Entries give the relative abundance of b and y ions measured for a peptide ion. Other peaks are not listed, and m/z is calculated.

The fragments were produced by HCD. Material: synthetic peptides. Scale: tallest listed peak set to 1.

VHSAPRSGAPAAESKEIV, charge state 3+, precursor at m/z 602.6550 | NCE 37
- 118.086		0.062 [y1]
- 231.170		0.131 [y2]
- 237.135		1.000 [b2]
- 324.167		0.109 [b3]
- 324.682		0.004 [b6^2]
- 360.213		0.010 [y3]
- 368.198		0.005 [b7^2]
- 395.204		0.031 [b4]
- 432.228		0.050 [b9^2]
- 472.258		0.020 [y9^2]
- 480.754		0.026 [b10^2]
- 488.308		0.020 [y4]
- 507.777		0.016 [y10^2]
- 516.273		0.112 [b11^2]
- 551.791		0.113 [b12^2]
- 575.340		0.023 [y5]
- 616.313		0.109 [b13^2]
- 648.358		0.019 [b6]
- 659.829		0.049 [b14^2]
- 704.383		0.024 [y6]
- 706.381		0.019 [y14^2]
- 723.876		0.013 [b15^2]
- 741.899		0.007 [y15^2]
- 775.420		0.015 [y7]
- 785.415		0.038 [y16^2]
- 788.397		0.041 [b16^2]
- 792.411		0.013 [b8]
- 846.457		0.018 [y8]
- 863.448		0.097 [b9]
- 943.509		0.011 [y9]
- 1031.538		0.029 [b11]
- 1102.575		0.035 [b12]
- 1231.618		0.035 [b13]
- 1318.650		0.010 [b14]

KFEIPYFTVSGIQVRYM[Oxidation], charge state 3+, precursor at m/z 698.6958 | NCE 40
- 166.053		0.672 [y1]
- 243.112		0.062 [y3^2]
- 276.171		0.154 [b2]
- 308.179		0.054 [b5^2]
- 329.117		0.203 [y2]
- 405.213		0.264 [b3]
- 485.218		0.375 [y3]
- 513.768		0.042 [b8^2]
- 518.297		1.000 [b4]
- 563.303		0.040 [b9^2]
- 584.286		0.644 [y4]
- 615.350		0.260 [b5]
- 712.345		0.929 [y5]
- 778.413		0.788 [b6]
- 825.429		0.158 [y6]
- 882.450		0.466 [y7]
- 925.482		0.315 [b7]
- 969.482		0.711 [y8]
- 1026.530		0.253 [b8]
- 1068.551		0.137 [y9]
- 1125.598		0.053 [b9]
- 1169.598		0.045 [y10]
- 1269.651		0.058 [b11]

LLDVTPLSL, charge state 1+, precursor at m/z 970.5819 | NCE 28
- 219.134		0.044 [y2]
- 227.175		0.034 [b2]
- 332.218		0.027 [y3]
- 342.202		0.153 [b3]
- 429.271		1.000 [y4]
- 441.271		0.064 [b4]
- 530.318		0.239 [y5]
- 542.318		0.218 [b5]
- 629.387		0.011 [y6]
- 639.371		0.086 [b6]
- 752.455		0.066 [b7]
- 839.487		0.060 [b8]

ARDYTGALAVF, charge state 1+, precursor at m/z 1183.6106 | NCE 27
- 228.146		0.180 [b2]
- 343.172		0.402 [b3]
- 664.305		0.109 [b6]
- 678.382		0.085 [y7]
- 735.342		0.114 [b7]
- 848.426		0.110 [b8]
- 919.463		0.333 [b9]
- 1018.532		1.000 [b10]

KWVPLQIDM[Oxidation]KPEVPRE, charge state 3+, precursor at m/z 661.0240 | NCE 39
- 148.060		0.120 [y1]
- 304.162		0.014 [y2]
- 315.182		0.061 [b2]
- 363.693		0.047 [y6^2]
- 401.214		0.264 [y3]
- 414.250		0.181 [b3]
- 427.740		0.012 [y7^2]
- 500.283		0.254 [y4]
- 624.387		0.024 [b5]
- 629.325		0.107 [y5]
- 679.343		0.024 [y11^2]
- 726.378		1.000 [y6]
- 735.885		0.014 [y12^2]
- 784.411		0.041 [y13^2]
- 854.473		0.145 [y7]
- 1001.508		0.051 [y8]
- 1116.535		0.077 [y9]
- 1229.620		0.040 [y10]
- 1357.678		0.016 [y11]

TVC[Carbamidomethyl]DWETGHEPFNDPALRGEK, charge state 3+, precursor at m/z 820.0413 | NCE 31
- 147.113		0.043 [y1]
- 201.123		0.408 [b2]
- 333.177		0.022 [y3]
- 361.154		0.081 [b3]
- 385.730		0.349 [y7^2]
- 476.181		0.066 [b4]
- 489.278		0.019 [y4]
- 602.362		0.048 [y5]
- 622.325		0.134 [y11^2]
- 662.260		0.017 [b5]
- 673.399		0.074 [y6]
- 686.846		0.033 [y12^2]
- 755.376		0.075 [y13^2]
- 770.452		1.000 [y7]
- 783.887		0.089 [y14^2]
- 791.303		0.012 [b6]
- 834.410		0.201 [y15^2]
- 885.479		0.081 [y8]
- 898.932		0.180 [y16^2]
- 991.971		0.287 [y17^2]
- 999.522		0.085 [y9]
- 1049.485		0.239 [y18^2]
- 1129.500		0.601 [y19^2]
- 1146.590		0.023 [y10]
- 1215.474		0.037 [b10]
- 1243.643		0.386 [y11]
- 1372.686		0.063 [y12]

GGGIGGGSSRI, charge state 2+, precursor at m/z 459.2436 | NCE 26
- 115.050		0.006 [b2]
- 132.102		0.003 [y1]
- 172.072		0.036 [b3]
- 260.148		0.001 [y5^2]
- 285.156		0.085 [b4]
- 288.203		0.004 [y2]
- 288.659		0.001 [y6^2]
- 317.169		0.007 [y7^2]
- 342.177		0.023 [b5]
- 373.711		0.038 [y8^2]
- 375.235		0.015 [y3]
- 393.696		0.006 [b10^2]
- 399.199		0.006 [b6]
- 402.222		0.011 [y9^2]
- 430.733		0.004 [y10^2]
- 456.220		0.002 [b7]
- 462.267		0.025 [y4]
- 519.289		0.062 [y5]
- 543.252		0.001 [b8]
- 576.310		0.211 [y6]
- 633.331		1.000 [y7]
- 746.416		0.012 [y8]
- 786.385		0.005 [b10]
- 803.437		0.008 [y9]